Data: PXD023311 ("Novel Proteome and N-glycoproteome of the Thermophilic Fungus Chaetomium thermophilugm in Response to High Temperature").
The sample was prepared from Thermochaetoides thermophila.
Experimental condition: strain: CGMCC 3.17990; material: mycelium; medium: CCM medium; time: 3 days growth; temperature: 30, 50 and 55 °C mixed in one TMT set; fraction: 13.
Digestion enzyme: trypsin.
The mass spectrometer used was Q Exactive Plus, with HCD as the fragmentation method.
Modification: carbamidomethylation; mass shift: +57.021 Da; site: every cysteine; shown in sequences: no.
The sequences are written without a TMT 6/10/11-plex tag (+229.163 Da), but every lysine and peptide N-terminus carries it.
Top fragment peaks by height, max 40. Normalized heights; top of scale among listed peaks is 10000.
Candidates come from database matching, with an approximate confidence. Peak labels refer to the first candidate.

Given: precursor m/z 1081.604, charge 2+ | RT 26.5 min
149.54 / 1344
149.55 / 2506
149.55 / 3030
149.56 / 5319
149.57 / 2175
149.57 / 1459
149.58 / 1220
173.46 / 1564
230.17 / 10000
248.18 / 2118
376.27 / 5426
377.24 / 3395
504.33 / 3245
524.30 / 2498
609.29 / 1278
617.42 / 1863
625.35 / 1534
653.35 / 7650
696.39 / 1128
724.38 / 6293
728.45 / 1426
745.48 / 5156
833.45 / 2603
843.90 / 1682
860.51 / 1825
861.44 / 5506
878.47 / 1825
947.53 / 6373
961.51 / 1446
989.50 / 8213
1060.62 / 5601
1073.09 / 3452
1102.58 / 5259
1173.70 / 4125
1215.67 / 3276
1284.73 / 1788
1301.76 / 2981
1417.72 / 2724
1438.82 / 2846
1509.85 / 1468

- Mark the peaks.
  376.27 → y(1) +K
504.33 → y(2) +Q
617.42 → y(3) +L
745.48 → y(4) +Q
860.51 → y(5) +D
947.53 → y(6) +S
1060.62 → y(7) +I
1173.70 → y(8) +I
1301.76 → y(9) +Q
1438.82 → y(10) +H
1509.85 → y(11) +A
377.24 → b(1) +F
524.30 → b(2) +F
653.35 → b(3) +E
724.38 → b(4) +A
861.44 → b(5) +H
989.50 → b(6) +Q
1102.58 → b(7) +I
1215.67 → b(8) +I
1417.72 → b(10) +SD
728.45 → y(4)-NH3
1284.73 → y(9)-NH3
625.35 → a(3)
696.39 → a(4)
833.45 → a(5)
961.51 → a(6)
1073.09 → parent-NH3++
230.17 → tag ion

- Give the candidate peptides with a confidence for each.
  FFEAHQIISDQLQK (99%)